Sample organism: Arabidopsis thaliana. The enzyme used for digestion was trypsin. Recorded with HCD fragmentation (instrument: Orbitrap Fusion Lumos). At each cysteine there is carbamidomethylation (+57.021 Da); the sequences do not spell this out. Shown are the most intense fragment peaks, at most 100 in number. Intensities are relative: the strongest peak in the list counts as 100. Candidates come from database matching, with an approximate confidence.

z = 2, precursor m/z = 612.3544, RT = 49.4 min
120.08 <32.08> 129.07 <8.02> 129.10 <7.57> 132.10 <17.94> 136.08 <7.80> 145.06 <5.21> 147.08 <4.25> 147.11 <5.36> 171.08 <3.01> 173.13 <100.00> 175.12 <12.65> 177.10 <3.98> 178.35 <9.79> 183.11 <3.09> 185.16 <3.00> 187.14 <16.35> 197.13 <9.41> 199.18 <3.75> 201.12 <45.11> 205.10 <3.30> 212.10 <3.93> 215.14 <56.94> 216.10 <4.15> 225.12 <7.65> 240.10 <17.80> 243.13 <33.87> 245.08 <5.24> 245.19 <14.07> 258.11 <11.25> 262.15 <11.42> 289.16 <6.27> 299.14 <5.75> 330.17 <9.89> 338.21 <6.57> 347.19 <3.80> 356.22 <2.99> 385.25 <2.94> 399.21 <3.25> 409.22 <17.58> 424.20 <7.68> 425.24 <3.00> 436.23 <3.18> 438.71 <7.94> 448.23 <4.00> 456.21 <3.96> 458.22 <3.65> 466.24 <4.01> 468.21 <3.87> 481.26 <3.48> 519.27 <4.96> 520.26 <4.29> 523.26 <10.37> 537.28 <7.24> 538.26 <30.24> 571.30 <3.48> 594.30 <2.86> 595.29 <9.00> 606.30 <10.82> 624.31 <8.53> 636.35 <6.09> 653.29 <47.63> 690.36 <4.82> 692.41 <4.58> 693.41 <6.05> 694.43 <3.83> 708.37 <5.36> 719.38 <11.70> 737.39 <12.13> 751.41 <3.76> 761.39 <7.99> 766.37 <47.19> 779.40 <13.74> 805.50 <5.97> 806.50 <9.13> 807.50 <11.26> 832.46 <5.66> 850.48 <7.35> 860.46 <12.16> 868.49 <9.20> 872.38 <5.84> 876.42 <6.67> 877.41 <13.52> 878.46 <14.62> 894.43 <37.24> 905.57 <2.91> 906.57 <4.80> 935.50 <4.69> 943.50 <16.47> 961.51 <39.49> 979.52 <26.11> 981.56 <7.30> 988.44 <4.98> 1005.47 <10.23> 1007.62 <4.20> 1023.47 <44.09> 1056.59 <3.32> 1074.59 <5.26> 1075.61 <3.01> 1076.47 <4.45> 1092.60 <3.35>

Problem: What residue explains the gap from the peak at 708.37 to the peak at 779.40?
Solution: The two peaks differ by 71.03; this matches alanine (A), residue mass 71.04.

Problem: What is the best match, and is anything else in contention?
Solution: {"ELLSAGHAVTIL": "99%"}

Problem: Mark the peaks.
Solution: 132.10: y1, 215.14: a2, 216.10: internal SAG, 225.12: b2-H2O, 243.13: b2, 245.19: y2, 338.21: b3-H2O, 356.22: b3, 409.22: internal HAVT, 425.24: b4-H2O, 481.26: b10-H2O^2, 690.36: b7-H2O, 692.41: y7-H2O, 708.37: b7, 751.41: a8, 761.39: b8-H2O, 779.40: b8, 850.48: y9-H2O, 860.46: b9-H2O, 868.49: y9, 878.46: b9, 961.51: b10-H2O, 979.52: b10, 981.56: y10, 1074.59: b11-H2O, 1092.60: b11

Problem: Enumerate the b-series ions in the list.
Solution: b2, b3, b7, b8, b9, b10 and b11.